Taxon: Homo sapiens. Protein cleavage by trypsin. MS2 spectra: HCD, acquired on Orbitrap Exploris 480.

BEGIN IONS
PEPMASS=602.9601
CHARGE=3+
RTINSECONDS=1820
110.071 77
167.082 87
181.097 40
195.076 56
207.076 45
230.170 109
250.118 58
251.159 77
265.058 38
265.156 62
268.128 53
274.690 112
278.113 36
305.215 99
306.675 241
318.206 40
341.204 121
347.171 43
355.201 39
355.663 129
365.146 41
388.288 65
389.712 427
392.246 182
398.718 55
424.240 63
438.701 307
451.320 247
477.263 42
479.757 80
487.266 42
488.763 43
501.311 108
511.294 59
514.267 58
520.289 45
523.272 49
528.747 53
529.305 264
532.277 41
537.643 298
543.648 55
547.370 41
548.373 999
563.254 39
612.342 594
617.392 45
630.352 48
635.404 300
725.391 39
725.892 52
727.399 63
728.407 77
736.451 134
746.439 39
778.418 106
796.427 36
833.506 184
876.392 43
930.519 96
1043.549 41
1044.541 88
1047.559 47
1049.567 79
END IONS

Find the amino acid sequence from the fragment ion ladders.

Charge 3+ and m/z 602.9601 put the neutral mass of the precursor at 1805.858 Da.

With water plus a proton (19.018) as the starting point, the y ladder from the C-terminus reads:
y1 451.320: +432.302 = K(+304.21)
y2 548.373: +97.053 = P
y3 635.404: +87.031 = S
y4 736.451: +101.047 = T
y5 833.506: +97.055 = P
Step from the final y ion to the whole peptide (MH+): 973.36 = a gap, not read here

b ladder as read from the N-terminus, with a proton (1.007) as the base:
b1 392.246: +391.239 = S with the terminal +304.21
b2 529.305: +137.059 = H

From b 529.305, y 833.506 and the neutral mass: 445.06 = a gap, not read here

These steps get as far as [+304.2071]-SH(445.06 Da)PTSPK[+304.2071], leaving the gaps open.

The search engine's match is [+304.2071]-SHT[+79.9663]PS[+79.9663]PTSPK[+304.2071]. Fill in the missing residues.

445.06 Da is T[+79.9663]PS[+79.9663], whose residues add up to 445.065.
Whole peptide: calculated 1805.861 Da, measured 1805.858.

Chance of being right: 99%
Identified fragments:
imm. H 110.071
int. PS[+79.9663] 265.058
b2^2 265.156
y2^2 274.690
cleaved tag 305.215
b3-H3PO4^2 306.675
y3^2 318.206
b4-H3PO4^2 355.201
b3^2 355.663
b1 392.246
b5-H3PO4^2 438.701
y1 451.320
a2 501.311
b2-H2O 511.294
b2 529.305
y2 548.373
b3-H3PO4 612.342
y3-H2O 617.392
y3 635.404
y4 736.451
y5 833.506
b5-H3PO4 876.392